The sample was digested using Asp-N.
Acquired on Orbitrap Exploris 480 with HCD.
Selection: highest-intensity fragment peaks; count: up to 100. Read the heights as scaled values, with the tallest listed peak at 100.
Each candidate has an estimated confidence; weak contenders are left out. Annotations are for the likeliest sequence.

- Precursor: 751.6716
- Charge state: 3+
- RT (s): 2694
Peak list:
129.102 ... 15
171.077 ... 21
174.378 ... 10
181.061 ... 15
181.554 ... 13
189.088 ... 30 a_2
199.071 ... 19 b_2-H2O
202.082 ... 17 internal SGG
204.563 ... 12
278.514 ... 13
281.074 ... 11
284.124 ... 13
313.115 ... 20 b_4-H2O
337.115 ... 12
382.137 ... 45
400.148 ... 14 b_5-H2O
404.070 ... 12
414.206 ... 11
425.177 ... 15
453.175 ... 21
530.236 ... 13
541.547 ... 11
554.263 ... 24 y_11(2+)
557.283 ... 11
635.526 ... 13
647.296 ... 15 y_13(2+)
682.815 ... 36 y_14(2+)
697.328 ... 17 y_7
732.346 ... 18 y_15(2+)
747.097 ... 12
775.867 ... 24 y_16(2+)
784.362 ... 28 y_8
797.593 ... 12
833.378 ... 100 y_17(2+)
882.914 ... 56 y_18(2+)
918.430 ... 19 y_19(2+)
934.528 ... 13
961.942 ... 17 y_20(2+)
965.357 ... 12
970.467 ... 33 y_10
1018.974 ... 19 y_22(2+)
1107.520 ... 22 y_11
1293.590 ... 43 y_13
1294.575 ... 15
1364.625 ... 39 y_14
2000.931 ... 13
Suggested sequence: ESGGSAVDSVAGEHSVSGRSSAYG
ID confidence: very strong, 99%
Chemical formula: C90H141N29O39
Precursor mass error: -0.5 ppm
Share of listed intensity explained: 63%
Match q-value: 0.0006
Cleavage: one end was not made by the enzyme
Order not shown by the fragments: E1-S2, G12-E13, S15-V16, G18-G24